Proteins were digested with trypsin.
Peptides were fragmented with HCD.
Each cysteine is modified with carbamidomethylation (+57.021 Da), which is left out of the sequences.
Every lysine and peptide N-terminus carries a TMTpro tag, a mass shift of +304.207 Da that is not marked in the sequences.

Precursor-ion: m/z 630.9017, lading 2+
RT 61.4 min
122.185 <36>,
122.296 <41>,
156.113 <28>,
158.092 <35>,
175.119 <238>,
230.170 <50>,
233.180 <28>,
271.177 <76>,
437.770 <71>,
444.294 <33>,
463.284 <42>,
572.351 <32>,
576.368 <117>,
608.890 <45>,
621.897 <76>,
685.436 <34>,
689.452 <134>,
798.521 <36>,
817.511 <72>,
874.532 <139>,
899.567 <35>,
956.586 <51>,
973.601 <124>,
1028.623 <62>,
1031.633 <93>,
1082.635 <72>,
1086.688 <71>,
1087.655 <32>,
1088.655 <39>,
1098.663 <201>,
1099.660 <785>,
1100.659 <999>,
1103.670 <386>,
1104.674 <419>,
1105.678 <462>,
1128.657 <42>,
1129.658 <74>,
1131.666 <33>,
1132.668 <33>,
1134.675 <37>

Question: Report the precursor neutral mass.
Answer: The expression (m/z − 1.00728) × 2 evaluates to 1259.789 Da.

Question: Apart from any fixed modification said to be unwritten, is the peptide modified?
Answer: Negative.

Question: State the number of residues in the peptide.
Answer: 9 residues.

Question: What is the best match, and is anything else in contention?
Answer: GTLIQGVLR
Conf.: firm, 99%
Close rivals: n/a

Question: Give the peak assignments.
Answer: 158.092 y1-NH3, 175.119 y1, 271.177 y2-NH3, 444.294 y4, 463.284 b2, 572.351 y5, 576.368 b3, 621.897 p-H2O++, 685.436 y6, 689.452 b4, 798.521 y7, 817.511 b5, 874.532 b6, 899.567 y8, 973.601 b7, 1086.688 b8

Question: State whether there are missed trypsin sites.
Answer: It has none.